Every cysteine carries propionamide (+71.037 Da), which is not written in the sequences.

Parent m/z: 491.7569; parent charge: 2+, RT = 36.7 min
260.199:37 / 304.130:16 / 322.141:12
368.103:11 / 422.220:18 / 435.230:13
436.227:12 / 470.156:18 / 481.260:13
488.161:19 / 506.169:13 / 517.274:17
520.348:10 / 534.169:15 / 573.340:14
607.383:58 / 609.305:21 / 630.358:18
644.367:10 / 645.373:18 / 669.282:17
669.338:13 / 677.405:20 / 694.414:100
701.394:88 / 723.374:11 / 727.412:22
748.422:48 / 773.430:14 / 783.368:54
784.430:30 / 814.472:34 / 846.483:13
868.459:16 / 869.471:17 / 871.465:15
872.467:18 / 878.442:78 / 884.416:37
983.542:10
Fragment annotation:
y2 +IK	260.199
y4 +FL	520.348
y5 +S	607.383
y6 +S	694.414
y7 +C	868.459
int. SSF-18	304.130
int. SSF	322.141
Suggested sequence: NCSSFLIK
Confidence: 99%
Other possibilities: none in contention
PTMs: only the fixed ones; Elemental formula: C43H71N11O13S; Calculated monoisotopic mass: 981.4954 Da; Mass error: +4.0 ppm; Explained intensity: 25%; Protein: Large ribosomal subunit protein eL28 (RPL28, P46779); Protein's organism: Homo sapiens; Neutral mass: 981.499 Da; Order taken from the database: F5-L6, I7-K8

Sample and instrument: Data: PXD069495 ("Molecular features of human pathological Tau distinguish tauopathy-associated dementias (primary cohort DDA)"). The sample originates from Homo sapiens. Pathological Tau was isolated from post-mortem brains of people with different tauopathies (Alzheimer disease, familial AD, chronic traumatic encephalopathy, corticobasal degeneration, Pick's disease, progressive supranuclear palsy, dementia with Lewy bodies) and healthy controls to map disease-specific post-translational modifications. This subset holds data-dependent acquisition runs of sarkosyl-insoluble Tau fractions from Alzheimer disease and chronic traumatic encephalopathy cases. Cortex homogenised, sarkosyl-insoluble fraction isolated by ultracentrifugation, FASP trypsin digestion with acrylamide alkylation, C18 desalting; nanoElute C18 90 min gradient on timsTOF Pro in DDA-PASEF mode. Protein digestion was performed with trypsin. Run on timsTOF Pro.